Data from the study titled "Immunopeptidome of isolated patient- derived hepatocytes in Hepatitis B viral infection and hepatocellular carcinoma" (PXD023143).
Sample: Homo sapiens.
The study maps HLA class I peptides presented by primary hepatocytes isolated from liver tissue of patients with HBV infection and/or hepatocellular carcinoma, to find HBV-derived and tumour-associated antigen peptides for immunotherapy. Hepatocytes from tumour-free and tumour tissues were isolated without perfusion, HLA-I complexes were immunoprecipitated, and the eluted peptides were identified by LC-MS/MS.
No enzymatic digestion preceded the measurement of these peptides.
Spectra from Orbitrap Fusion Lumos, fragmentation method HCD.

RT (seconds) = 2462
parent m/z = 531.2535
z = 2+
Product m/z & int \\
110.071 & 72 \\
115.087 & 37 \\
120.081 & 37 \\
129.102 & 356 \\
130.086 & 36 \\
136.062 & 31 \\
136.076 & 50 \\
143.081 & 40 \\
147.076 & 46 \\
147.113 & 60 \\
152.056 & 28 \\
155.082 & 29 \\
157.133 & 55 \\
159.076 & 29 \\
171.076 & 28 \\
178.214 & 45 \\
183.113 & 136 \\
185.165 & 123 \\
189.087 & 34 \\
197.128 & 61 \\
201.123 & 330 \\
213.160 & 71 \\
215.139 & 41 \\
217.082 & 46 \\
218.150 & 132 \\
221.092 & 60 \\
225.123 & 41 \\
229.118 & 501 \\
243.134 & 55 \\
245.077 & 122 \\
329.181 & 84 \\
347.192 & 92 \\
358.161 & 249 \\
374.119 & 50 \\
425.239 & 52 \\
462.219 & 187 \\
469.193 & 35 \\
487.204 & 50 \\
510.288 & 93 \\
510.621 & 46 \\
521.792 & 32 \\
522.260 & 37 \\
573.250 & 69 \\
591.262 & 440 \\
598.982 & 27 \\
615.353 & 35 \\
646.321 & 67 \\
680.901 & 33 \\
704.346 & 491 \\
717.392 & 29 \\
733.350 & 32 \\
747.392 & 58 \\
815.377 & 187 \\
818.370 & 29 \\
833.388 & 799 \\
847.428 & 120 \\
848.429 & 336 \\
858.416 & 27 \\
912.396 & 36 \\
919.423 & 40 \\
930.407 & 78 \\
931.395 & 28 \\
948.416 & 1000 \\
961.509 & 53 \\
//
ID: LDELEDEAK [0.99]
Mods: none
Calculated mass: 1060.4924 Da
Precursor error: +0.0 ppm
Cleavages seen: 8 of 8
Species: Homo sapiens
Observed mass: 1060.492 Da
Residues the ladder does not order: none
Fragment matches: y8 at 948.42, y7 at 833.39, b2 at 229.12, y6 at 704.35, y5 at 591.26, y1-H2O at 129.10, a2 at 201.12, b3 at 358.16, y4 at 462.22, y7-H2O at 815.38, y2 at 218.15, DE internal at 245.08, y3 at 347.19, y3-H2O at 329.18, y8-H2O at 930.41, y5-H2O at 573.25, y1 at 147.11, EL internal at 243.13, DELE internal at 487.20, EDE internal at 374.12, DE-CO internal at 217.08, EL-CO internal at 215.14, EL-H2O internal at 225.12, y1-NH3 at 130.09, y8-NH3 at 931.40